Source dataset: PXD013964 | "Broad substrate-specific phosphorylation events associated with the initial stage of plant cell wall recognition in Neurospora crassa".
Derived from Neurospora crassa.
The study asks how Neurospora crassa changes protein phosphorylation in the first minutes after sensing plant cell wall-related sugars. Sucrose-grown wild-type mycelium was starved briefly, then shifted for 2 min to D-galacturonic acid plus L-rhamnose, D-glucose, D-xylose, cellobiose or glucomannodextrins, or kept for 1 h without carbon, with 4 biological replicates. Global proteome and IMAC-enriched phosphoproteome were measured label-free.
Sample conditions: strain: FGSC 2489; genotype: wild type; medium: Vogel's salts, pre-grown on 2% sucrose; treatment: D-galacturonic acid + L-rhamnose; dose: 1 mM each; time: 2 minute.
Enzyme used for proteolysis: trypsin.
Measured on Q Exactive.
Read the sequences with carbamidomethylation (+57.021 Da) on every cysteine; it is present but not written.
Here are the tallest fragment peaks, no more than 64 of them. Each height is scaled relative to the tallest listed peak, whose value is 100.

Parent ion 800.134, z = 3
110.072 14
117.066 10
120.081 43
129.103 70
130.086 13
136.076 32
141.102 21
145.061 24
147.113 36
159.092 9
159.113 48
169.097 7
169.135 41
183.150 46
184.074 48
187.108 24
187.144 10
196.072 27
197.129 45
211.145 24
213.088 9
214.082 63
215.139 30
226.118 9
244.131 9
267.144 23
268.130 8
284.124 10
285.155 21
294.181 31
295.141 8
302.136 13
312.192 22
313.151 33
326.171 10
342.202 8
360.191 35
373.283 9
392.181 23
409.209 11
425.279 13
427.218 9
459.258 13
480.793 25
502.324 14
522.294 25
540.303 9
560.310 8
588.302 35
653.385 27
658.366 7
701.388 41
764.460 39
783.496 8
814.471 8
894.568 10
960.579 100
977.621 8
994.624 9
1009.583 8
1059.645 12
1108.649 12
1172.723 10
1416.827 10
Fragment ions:
m/z 147.11: y1 +K
m/z 373.28: y3 +LL
m/z 187.14: y3 2+
m/z 502.32: y4 +E
m/z 764.46: y6 +YV
m/z 960.58: y8 +PV
m/z 480.79: y8 2+
m/z 1059.65: y9 +V
m/z 1172.72: y10 +L
m/z 145.06: b2 +GS
m/z 129.10: y1-H2O
m/z 130.09: y1-NH3
m/z 214.08: b3-H2O
m/z 313.15: b4-H2O
m/z 117.07: a2
m/z 284.12: internal SVD-H2O
m/z 294.18: internal PIT-H2O
m/z 302.14: internal SVD
m/z 312.19: internal PIT
m/z 326.17: internal DPI
m/z 342.20: internal LLD
m/z 360.19: internal PVY
m/z 392.18: internal YVE
m/z 425.28: internal PITL
m/z 427.22: internal DPIT
m/z 459.26: internal VPVY
m/z 588.30: internal PVYVE
m/z 653.39: internal PITLLD
m/z 701.39: internal PVYVEL
m/z 136.08: immonium Y
Candidate sequences:
1) GSSVDPITLLDKLVPVYVELLK (90%)
Modifications: none; Elemental formula: C112H188N24O33; Share of listed intensity explained: 55%; Bonds covered: 8 of 21; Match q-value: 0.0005; Protein match: 5-methyltetrahydropteroyltriglutamate--homocysteine S-methyltransferase (met-8, Q1K5P6); Measured neutral mass: 2397.380 Da